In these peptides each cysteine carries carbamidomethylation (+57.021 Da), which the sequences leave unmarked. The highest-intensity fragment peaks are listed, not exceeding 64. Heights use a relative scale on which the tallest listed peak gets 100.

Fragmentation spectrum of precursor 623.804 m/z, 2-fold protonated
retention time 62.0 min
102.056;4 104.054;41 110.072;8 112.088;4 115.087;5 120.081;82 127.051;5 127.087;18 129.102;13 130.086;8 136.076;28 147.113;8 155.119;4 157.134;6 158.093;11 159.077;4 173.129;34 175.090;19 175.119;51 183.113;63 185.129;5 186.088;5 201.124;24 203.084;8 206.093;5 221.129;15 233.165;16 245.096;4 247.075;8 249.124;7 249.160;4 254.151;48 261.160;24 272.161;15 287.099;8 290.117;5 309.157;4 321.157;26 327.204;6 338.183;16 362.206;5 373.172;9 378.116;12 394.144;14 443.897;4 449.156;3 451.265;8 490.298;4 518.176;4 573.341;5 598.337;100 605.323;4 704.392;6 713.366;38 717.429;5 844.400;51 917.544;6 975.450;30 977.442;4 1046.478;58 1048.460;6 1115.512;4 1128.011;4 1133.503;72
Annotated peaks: 175.119 y1 +R, 338.183 y2 +Y, 451.265 y3 +I, 598.337 y4 +F, 713.366 y5 +D, 844.400 y6 +M, 975.450 y7 +M, 1046.478 y8 +A, 1133.503 y9 +S, 201.124 b2 +IS, 272.161 b3 +A, 158.093 y1-NH3, 321.157 y2-NH3, 1115.512 y9-H2O, 183.113 b2-H2O, 254.151 b3-H2O, 173.129 a2, 159.077 int SA, 175.090 int AM-CO, 203.084 int AM, 233.165 int FI-CO, 247.075 int MD, 261.160 int FI, 290.117 int SAM, 378.116 int MMD, 394.144 int MDF, 449.156 int AMMD, 104.054 imm M, 112.088 imm R-NH3, 120.081 imm F, 136.076 imm Y
Shortlist:
#1 ISAMMDFIYR (confident)
Elemental formula: C56H87N13O15S2 | Share of listed intensity explained: 82% | Cleavages seen: 9 of 9 | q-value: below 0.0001
Another precursor seems to contribute: DGNFTFLAANIVDKNTK/3 at m/z 623.32, with 147.113 y1, 287.099 b3, 362.206 y3, 490.298 y4, 605.323 y5, 704.392 y6

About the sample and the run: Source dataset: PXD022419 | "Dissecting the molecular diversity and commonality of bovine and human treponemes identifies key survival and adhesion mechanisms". The sample: material: cell pellet. Proteolytic enzyme: trypsin. Instrument of acquisition: Q Exactive.